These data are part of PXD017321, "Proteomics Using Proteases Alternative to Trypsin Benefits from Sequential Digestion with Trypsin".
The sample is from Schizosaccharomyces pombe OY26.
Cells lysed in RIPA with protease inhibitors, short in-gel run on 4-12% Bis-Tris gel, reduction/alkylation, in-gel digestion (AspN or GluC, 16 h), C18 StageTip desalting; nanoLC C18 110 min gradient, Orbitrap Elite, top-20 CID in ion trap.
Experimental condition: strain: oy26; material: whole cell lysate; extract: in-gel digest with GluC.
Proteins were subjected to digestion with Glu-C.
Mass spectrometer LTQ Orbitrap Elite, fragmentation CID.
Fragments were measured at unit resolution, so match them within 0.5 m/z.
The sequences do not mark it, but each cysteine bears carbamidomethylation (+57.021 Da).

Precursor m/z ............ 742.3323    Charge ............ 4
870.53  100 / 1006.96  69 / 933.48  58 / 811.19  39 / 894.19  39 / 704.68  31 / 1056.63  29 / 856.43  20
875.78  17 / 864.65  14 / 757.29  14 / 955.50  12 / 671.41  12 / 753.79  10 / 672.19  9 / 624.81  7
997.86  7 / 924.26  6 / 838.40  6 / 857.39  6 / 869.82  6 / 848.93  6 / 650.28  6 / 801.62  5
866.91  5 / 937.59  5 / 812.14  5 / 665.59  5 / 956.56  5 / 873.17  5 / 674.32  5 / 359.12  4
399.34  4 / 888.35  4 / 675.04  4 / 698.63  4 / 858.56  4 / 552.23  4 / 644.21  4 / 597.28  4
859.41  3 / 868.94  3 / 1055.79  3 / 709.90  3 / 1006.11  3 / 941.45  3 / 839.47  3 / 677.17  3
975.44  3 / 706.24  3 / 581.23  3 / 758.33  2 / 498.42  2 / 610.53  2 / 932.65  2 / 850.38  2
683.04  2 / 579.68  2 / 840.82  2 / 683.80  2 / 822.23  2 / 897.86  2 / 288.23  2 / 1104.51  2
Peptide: TGEAPADDVVM[+15.9949]DEDASVSQVQRHHVEE (prob. 0.99)
PTMs: oxidation on M11; Chemical formula: C120H188N36O50S; Monoisotopic mass: 2965.2996 Da; Source protein: Cell division cycle protein 48 (cdc48, Q9P3A7); Observed mass: 2965.300 Da; Order not fixed by the main ion series: T1-E3, P5-D8, M11-D12, A15-R22, H23-E27
Peak identities: 650.28 is y5, 753.79 is y13^2, 811.19 is y14^2, 875.78 is y15^2, 671.41 is y17^3, 704.68 is y18^3, 870.53 is y23^3, 288.23 is b3, 359.12 is b4, 757.29 is b8, 856.43 is b9, 955.50 is b10, 838.40 is b9-H2O, 864.65 is b24^3 or y23-NH3^3, 894.19 is y24^3 or b18-H2O^2, 758.33 is b8 13C, 839.47 is b9-H2O 13C, 857.39 is b9 13C, 956.56 is b10 13C